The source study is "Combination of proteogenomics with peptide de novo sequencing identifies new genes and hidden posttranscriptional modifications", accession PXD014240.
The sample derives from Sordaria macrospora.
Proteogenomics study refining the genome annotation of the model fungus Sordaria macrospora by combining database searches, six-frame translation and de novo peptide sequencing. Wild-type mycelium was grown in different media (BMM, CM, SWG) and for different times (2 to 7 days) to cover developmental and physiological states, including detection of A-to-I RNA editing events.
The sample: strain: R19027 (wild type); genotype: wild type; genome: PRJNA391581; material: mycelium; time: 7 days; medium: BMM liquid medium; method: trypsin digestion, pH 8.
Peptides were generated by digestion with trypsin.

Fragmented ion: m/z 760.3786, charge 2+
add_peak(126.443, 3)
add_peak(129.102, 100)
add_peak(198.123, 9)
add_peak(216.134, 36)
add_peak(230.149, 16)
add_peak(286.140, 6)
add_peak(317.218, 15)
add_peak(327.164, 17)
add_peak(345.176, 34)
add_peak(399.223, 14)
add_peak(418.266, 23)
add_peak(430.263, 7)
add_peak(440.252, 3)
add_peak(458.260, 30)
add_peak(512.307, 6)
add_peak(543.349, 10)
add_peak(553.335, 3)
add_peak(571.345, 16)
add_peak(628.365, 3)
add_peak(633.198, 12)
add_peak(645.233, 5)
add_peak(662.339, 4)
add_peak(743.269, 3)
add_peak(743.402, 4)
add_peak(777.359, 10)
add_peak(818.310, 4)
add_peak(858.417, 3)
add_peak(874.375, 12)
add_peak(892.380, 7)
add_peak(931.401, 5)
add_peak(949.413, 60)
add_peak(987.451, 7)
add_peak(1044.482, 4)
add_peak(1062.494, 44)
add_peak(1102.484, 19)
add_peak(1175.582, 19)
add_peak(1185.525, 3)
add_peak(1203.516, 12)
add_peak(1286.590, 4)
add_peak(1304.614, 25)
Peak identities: 317.22 is y3 +KGI; 418.27 is y4 +T; 662.34 is y6 +ED; 777.36 is y7 +D; 892.38 is y8 +D; 949.41 is y9 +G; 1062.49 is y10 +L; 1175.58 is y11 +I; 1304.61 is y12 +E; 216.13 is b2 +SK; 345.18 is b3 +E; 458.26 is b4 +I; 571.35 is b5 +L; 628.37 is b6 +G; 743.40 is b7 +D; 858.42 is b8 +D; 987.45 is b9 +E; 1102.48 is b10 +D; 874.38 is y8-H2O; 931.40 is y9-H2O; 1044.48 is y10-H2O; 1286.59 is y12-H2O; 198.12 is b2-H2O; 327.16 is b3-H2O; 440.25 is b4-H2O; 553.34 is b5-H2O; 1185.53 is b11-H2O; 430.26 is a4; 543.35 is a5; 230.15 is TK internal; 286.14 is LGD internal; 399.22 is ILGD internal
Candidate: SKEILGDDEDTKGI (0.99)
Theoretical neutral mass: 1518.7413 Da
Mass error: +0.9 ppm
Explained intensity: 76%
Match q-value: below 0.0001
Residues whose order the peaks leave open: S1-K2, K12-I14